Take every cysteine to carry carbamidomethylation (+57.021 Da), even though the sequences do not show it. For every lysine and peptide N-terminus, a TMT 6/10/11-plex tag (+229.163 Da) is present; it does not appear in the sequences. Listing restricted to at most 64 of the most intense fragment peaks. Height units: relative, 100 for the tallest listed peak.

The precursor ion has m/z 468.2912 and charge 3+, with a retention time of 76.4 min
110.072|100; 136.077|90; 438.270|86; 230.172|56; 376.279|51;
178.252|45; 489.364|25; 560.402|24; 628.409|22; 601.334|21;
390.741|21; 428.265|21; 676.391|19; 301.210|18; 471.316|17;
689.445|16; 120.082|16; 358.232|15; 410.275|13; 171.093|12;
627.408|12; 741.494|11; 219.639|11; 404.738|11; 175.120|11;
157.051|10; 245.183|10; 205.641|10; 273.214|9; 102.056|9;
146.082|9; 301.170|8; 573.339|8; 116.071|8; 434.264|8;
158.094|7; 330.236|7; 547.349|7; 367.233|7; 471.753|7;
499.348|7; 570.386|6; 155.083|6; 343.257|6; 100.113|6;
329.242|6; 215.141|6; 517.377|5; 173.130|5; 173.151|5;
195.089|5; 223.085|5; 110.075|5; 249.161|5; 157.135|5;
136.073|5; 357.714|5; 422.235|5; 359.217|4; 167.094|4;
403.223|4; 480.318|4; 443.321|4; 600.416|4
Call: AHYLEALK, almost certain
Formula: C60[13C]8H109N13[15N]2O16 | Mass error: +9.4 ppm | Backbone bonds with an ion: 7 of 7 | Precursor neutral mass: 1401.852 Da | Termini: one end was not made by the enzyme
Peak assignments: 102.056 [immonium E]; 110.072 [immonium H]; 136.077 [immonium Y]; 219.639 [b2 2+]; 230.172 [cleaved tag]; 245.183 [y2 2+]; 273.214 [a1]; 301.170 [b3 2+]; 301.210 [b1]; 357.714 [b4 2+]; 376.279 [y1]; 410.275 [a2]; 422.235 [b5 2+]; 438.270 [b2]; 489.364 [y2]; 560.402 [y3]; 573.339 [a3]; 601.334 [b3]; 689.445 [y4]

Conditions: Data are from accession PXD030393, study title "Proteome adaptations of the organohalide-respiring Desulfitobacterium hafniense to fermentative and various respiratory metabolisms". Taxon: Desulfitobacterium hafniense DCB-2. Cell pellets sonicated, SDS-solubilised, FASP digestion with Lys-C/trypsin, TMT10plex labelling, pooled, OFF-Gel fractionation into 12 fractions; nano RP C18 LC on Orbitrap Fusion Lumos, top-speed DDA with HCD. Sample conditions: strain: DCB-2; material: cells; extract: OFF-Gel peptide fraction; fraction: 09. Proteins were proteolysed with trypsin. Which instrument and fragmentation? Orbitrap Fusion Lumos and HCD.